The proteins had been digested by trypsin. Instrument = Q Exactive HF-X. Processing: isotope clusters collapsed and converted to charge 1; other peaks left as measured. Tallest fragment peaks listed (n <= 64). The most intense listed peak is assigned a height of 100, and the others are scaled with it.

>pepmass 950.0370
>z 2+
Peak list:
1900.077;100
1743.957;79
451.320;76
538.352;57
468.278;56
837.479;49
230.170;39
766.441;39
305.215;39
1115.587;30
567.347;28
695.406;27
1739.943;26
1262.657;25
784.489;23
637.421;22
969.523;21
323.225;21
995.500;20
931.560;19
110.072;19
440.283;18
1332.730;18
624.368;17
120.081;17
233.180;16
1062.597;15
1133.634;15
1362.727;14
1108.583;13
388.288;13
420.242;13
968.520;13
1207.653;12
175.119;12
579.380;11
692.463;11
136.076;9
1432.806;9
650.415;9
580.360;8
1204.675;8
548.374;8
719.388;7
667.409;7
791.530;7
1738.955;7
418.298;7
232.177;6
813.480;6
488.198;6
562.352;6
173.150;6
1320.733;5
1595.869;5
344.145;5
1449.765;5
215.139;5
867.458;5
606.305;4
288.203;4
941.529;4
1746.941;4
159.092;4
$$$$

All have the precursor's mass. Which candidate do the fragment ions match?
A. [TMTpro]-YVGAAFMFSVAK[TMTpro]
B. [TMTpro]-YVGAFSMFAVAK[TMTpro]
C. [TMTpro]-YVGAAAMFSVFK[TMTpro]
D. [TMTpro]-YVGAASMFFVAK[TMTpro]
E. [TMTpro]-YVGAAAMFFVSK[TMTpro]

Answer: E
Looking at matched b and y ions, we get 9 for A, 8 for B, 15 for C, 9 for D and 18 for E.

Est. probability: 0.99
Peaks accounted for: y1 at 451.320, y2 at 538.352, y3 at 637.421, y4 at 784.489, y5 at 931.560, y6 at 1062.597, y7 at 1133.634, y8 at 1204.675, y10 at 1332.730, b1 at 468.278, b2 at 567.347, b3 at 624.368, b4 at 695.406, b5 at 766.441, b6 at 837.479, b7 at 968.520, b8 at 1115.587, b9 at 1262.657, a1 at 440.283, a4 at 667.409, p-NH3(2+) at 941.529, F immonium at 120.081, Y immonium at 136.076, cleaved tag at 305.215